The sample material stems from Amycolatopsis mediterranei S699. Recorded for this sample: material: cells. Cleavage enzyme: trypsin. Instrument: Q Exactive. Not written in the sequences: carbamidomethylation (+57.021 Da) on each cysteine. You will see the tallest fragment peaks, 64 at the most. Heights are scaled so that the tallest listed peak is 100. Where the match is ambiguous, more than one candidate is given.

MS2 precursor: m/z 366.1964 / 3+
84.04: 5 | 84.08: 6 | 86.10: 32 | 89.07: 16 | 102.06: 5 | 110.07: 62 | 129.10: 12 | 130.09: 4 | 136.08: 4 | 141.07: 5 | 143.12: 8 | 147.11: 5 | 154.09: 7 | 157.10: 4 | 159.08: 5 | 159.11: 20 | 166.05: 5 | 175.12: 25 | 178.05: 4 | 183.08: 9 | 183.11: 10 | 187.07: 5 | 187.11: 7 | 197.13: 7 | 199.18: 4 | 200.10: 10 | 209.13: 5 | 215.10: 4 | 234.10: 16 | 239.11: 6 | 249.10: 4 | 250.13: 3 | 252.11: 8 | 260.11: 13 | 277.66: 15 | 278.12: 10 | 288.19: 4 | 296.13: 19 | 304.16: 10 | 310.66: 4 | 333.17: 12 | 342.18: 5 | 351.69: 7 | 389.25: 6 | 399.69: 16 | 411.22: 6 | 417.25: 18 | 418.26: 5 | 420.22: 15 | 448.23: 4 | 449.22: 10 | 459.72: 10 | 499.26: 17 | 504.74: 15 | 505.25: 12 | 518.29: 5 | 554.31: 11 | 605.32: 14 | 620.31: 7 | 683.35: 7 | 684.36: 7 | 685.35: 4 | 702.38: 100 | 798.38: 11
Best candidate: VGTHPSELTR (99%)
Calculated mass: 1095.5673 Da
Error: +0.1 ppm
Intensity explained: 52%
Backbone bonds with an ion: 9 of 9
Protein: Condensation domain-containing protein involved in non-ribosomal peptide synthesis (RAM_31965, A0A9R0P1Z3)
Organism: Amycolatopsis mediterranei
Precursor neutral mass: 1095.567 Da
Fragment assignments:
- 702.38: y(6)+
- 110.07: Imm-H
- 86.10: Imm-L/I
- 175.12: y(1)+
- 296.13: int. GTH
- 499.26: y(9)++
- 420.22: y(7)++
- 605.32: y(5)+
- 333.17: y(9)+++
- 129.10: a(2)+
- 278.12: int. GTH-H2O
- 684.36: y(6)-H2O+
- 351.69: y(6)++
- 411.22: b(8)++
- 239.11: int. TH
- 389.25: y(3)+
- 84.04: Imm-E-H2O
- 159.08: int. GT
- 518.29: y(4)+
- 102.06: Imm-E
- 141.07: int. GT-H2O
- 157.10: b(2)+
- 685.35: y(6)-NH3+
Probably co-isolated: AQVDEHLER/3 at m/z 366.18, with b(2)+ 200.10, y(2)+ 304.16, y(3)+ 417.25, y(4)+ 554.31, y(5)+ 683.35, y(6)+ 798.38